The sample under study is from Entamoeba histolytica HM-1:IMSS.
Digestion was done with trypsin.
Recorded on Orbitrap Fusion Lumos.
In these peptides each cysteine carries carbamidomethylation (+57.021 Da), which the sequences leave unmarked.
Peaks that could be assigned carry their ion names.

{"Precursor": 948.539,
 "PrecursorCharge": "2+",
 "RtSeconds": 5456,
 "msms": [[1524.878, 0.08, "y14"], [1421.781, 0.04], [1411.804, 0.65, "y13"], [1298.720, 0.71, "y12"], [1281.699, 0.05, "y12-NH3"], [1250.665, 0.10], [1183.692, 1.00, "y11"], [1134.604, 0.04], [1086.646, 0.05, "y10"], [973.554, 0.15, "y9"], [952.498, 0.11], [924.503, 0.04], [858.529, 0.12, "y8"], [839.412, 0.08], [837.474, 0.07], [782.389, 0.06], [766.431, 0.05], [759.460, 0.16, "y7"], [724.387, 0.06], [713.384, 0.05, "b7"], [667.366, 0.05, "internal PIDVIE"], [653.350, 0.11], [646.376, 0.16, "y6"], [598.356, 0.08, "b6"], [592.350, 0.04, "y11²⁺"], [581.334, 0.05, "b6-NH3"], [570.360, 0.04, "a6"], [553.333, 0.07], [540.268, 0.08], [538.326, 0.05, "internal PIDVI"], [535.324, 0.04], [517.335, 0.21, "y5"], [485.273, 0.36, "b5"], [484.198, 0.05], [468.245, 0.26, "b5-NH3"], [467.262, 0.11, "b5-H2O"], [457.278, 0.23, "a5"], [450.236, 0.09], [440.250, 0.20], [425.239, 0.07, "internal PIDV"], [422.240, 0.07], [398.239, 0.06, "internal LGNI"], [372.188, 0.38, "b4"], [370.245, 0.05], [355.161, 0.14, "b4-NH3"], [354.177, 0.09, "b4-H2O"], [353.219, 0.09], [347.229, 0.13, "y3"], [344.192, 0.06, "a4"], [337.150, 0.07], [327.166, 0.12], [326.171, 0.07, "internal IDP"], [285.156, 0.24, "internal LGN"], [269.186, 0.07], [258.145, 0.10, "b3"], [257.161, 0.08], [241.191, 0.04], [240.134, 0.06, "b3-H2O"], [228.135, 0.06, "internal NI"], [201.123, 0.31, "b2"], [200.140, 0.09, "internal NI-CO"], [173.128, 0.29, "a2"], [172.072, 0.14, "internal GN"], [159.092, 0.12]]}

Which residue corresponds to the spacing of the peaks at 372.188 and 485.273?
The gap equals 113.085 and corresponds to leucine or isoleucine (L/I), which has a residue mass of 113.084.

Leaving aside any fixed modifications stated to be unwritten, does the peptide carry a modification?
No modifications to list.

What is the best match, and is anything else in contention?
SLGNIIDPIDVIEGISLK (99%)

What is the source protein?
valine--tRNA ligase (EHI_033680, C4M431), residues 657 to 674 (not unique: other genes encoding it, 1).

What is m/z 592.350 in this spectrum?
At m/z 592.350 the ion is y11²⁺, which denotes the last 11 residues (PIDVIEGISLK), charge 2+.

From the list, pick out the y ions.
y3, y5, y6, y7, y8, y9, y10, y11, y12, y13 and y14.

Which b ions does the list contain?
b2, b3, b4, b5, b6 and b7.